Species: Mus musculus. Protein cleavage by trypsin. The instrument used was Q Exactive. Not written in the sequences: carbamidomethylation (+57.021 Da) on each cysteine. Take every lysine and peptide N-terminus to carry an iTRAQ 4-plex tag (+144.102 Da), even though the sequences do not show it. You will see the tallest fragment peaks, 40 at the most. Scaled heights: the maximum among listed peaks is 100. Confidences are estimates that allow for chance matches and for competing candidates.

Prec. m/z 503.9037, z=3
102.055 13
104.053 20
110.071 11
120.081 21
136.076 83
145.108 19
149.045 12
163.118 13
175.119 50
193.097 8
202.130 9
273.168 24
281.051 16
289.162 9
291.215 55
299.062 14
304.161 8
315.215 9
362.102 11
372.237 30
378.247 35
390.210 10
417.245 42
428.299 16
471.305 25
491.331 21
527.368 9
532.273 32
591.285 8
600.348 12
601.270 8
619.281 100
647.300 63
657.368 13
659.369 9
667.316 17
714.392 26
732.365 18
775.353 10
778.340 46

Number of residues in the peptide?
The peptide is 12 residues long.

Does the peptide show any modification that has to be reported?
Nope.

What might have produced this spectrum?
  GSTDNLMDDIER	99%

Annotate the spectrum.
y1 = 175.119 | y2 = 304.161 | y3 = 417.245 | y4 = 532.273 | y5 = 647.300 | y6 = 778.340 | b1 = 202.130 | b2 = 289.162 | b3 = 390.210 | b5 = 619.281 | b6 = 732.365 | b5-H2O = 601.270 | a5 = 591.285 | int(MDD) = 362.102 | E immonium = 102.055 | M immonium = 104.053 | intact tag = 145.108

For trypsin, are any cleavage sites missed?
No site was missed.